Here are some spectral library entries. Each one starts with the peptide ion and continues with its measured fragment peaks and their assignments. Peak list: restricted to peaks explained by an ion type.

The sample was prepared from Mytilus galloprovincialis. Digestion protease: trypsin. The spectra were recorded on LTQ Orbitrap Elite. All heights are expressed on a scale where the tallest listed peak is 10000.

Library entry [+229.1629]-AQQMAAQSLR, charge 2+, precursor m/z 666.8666
101.071 (1474) immonium Q
175.119 (6170) y1
230.171 (10000) whole tag
273.213 (1161) a1
301.208 (3031) b1
358.208 (1398) y3-NH3
375.235 (1394) y3
429.266 (1861) b2
529.327 (2083) a3
557.326 (4619) b3
628.344 (1425) y6-NH3
688.367 (4256) b4
759.401 (4937) b5
776.407 (1996) y7
830.443 (4367) b6
904.463 (2287) y8
1032.518 (3259) y9
1045.528 (2202) b8
Estimated confidence: 0.99

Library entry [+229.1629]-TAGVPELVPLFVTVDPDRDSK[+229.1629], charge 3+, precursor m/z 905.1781
120.081 (592) immonium F
183.149 (755) internal PL-CO
199.108 (624) internal PE-CO
211.144 (976) internal PL
227.103 (3416) internal PE
230.170 (4119) whole tag
303.224 (583) a1
331.218 (1212) b1
340.187 (2986) internal PEL
358.213 (1188) internal PLF
374.260 (380) a2
376.276 (603) y1
402.256 (1025) b2
416.234 (467) y5-H2O 2+
431.282 (370) a3
439.255 (528) internal VPEL
457.281 (377) internal VPLF
459.277 (4768) b3
463.309 (1032) y2
530.351 (3408) a4
558.345 (6909) b4
578.339 (500) y3
734.437 (1199) y4
756.444 (649) a6
784.441 (4868) b6
869.531 (681) a7
897.526 (3701) b7
929.490 (1860) y6-NH3
946.516 (10000) y6
996.594 (3047) b8
1044.519 (332) y7-NH3
1061.542 (363) y7
1078.589 (338) y17 2+
1244.624 (533) y9-NH3
1261.664 (1316) y9
1360.720 (1265) y10
1620.874 (302) y12
1717.932 (6616) y13
2713.523 (398) parent
Estimated confidence: 0.99

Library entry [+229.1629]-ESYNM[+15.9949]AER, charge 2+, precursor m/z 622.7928
112.086 (1977) immonium R-NH3
158.092 (2514) y1-NH3
175.118 (9856) y1
230.170 (10000) whole tag
331.218 (3059) a1
359.213 (3000) b1
375.198 (2704) y3
418.249 (3912) a2
446.245 (2576) b2
581.314 (2992) a3
609.307 (4977) b3
695.357 (4080) a4
723.349 (7134) b4
806.386 (4786) b5-CH4SO
822.375 (4454) y7-CH4SO
Estimated confidence: 0.98

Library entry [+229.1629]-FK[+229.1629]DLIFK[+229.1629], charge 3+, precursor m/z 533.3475
120.081 (3132) immonium F
230.170 (10000) whole tag
349.244 (738) a1
376.277 (2515) y1
377.238 (684) b1
523.345 (7274) y2
636.430 (2550) y3
749.513 (3007) y4
849.524 (1667) b3
864.537 (1455) y5
962.604 (1146) b4
1075.692 (689) b5
Estimated confidence: 0.99